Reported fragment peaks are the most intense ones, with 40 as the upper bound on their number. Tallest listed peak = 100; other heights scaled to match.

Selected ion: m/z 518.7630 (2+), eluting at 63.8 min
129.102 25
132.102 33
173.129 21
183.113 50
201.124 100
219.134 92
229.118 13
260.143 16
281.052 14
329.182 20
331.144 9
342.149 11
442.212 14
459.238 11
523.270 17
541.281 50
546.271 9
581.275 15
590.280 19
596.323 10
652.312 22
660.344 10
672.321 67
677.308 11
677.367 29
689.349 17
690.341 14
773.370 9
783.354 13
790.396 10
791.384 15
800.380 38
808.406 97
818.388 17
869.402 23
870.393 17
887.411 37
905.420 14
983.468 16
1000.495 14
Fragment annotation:
m/z 201.124: a2
m/z 808.406: y7
m/z 219.134: y2
m/z 672.321: b6-H2O
m/z 541.281: b5-H2O
m/z 800.380: b7-H2O
m/z 887.411: b8-H2O
m/z 132.102: y1
m/z 677.367: y6
m/z 329.182: y3-H2O
m/z 818.388: b7
m/z 260.143: internal-MK
m/z 791.384: y7-NH3
m/z 905.420: b8
m/z 229.118: b2
m/z 459.238: internal-KAMQ
m/z 342.149: b3-H2O
m/z 660.344: y6-NH3
m/z 790.396: y7-H2O
m/z 331.144: internal-AMQ
Best candidate: EVMKAMQSL (prob. 99%)
Precursor error: +2.1 ppm
Share of listed intensity explained: 66%
Backbone bonds with an ion: 4 of 8
Source protein: Charged multivesicular body protein 3 (CHMP3, Q9Y3E7)
Measured neutral mass: 1035.511 Da

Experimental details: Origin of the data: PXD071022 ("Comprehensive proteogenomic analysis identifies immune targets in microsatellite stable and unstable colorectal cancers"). Biological source: Homo sapiens. Sample conditions: material: primary tumor tissue (large intestine); clinical group: colorectal adenocarcinoma; extract: HLA class I peptides (W6/32 immunoprecipitation). Note that the peptides were measured with no protease digestion. The mass spectrometer was Orbitrap Ascend.